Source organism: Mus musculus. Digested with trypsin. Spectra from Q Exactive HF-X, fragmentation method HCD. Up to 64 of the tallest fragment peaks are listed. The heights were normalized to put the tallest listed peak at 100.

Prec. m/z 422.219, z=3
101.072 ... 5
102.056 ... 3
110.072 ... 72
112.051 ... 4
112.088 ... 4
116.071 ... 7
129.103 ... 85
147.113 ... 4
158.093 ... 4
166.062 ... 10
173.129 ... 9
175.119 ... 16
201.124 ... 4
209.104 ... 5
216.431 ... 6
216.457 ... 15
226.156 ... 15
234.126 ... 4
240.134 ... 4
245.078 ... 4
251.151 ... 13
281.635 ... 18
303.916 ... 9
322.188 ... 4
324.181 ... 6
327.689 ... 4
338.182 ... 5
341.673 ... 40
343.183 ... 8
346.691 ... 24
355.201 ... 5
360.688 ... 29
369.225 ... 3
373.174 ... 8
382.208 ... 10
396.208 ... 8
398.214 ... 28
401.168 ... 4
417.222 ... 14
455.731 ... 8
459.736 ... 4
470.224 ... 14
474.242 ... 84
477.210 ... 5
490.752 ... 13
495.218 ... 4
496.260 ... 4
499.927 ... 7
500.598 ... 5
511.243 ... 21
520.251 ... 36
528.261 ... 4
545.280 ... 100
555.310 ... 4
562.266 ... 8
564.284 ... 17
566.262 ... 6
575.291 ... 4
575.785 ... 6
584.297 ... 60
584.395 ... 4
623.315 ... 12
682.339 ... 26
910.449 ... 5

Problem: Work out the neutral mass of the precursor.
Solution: In daltons, 1263.635, from (m/z − 1.00728) × 3.

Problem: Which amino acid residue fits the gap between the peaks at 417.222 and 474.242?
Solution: The gap is 57.020, which matches glycine (G), residue mass 57.021.

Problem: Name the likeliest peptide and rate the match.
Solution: PKEDIHAGGGGAR (99%)

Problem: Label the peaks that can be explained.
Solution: y1 +R (175.119); y5 (417.222); y6 +G (474.242); y7 +A (545.280); y8 +H (682.339); y8(2+) (341.673); y9(2+) +I (398.214); y10 +D (910.449); y10(2+) (455.731); y11(2+) +E (520.251); y12(2+) +K (584.297); b2 +PK (226.156); b3 +E (355.201); b4 +D (470.224); b6(2+) +IH (360.688); b7(2+) +A (396.208); y1-17 (158.093); y11-18(2+) (511.243); y12-18(2+) (575.291); y12-17(2+) (575.785); internal HA (209.104); internal ED (245.078); internal IH (251.151); internal IHA (322.188); internal KED (373.174); internal EDIH (495.218); imm(E) (102.056); imm(H) (110.072); imm(R-17) (112.088)

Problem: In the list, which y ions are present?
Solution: y1, y5, y6, y7, y8, y9, y10, y11 and y12.

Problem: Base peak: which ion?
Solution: m/z 545.280 corresponds to y7, i.e. the last 7 residues (AGGGGAR), charge 1+.